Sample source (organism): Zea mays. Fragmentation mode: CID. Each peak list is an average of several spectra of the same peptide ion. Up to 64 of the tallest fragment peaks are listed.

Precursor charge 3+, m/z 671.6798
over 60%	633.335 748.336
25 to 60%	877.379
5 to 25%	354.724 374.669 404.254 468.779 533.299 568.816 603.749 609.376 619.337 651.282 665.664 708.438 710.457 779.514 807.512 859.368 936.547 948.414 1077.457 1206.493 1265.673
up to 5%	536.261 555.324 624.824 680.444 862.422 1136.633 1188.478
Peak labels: 354.724 is b6²⁺, 374.669 is y8²⁺, 404.254 is b7²⁺, 468.779 is b8²⁺, 533.299 is b9²⁺, 536.261 is y6, 568.816 is b10²⁺, 603.749 is y12²⁺, 609.376 is b5, 624.824 is b11-NH3²⁺, 633.335 is b11²⁺, 651.282 is y7, 665.664 is precursor-H2O³⁺, 680.444 is a6, 708.438 is b6, 748.336 is y8, 779.514 is a7, 807.512 is b7, 859.368 is y9-H2O, 877.379 is y9, 936.547 is b8, 948.414 is y10, 1077.457 is y11, 1136.633 is b10, 1188.478 is y12-H2O, 1206.493 is y12, 1265.673 is b11
Sequence: KRPVQVVEEAEPDSASGSK (99%)
Molecular formula: C84H141N25O32
Matched intensity: 95%
Backbone bonds with an ion: 9 of 18
Order not shown by the fragments: K1-Q5, S14-K19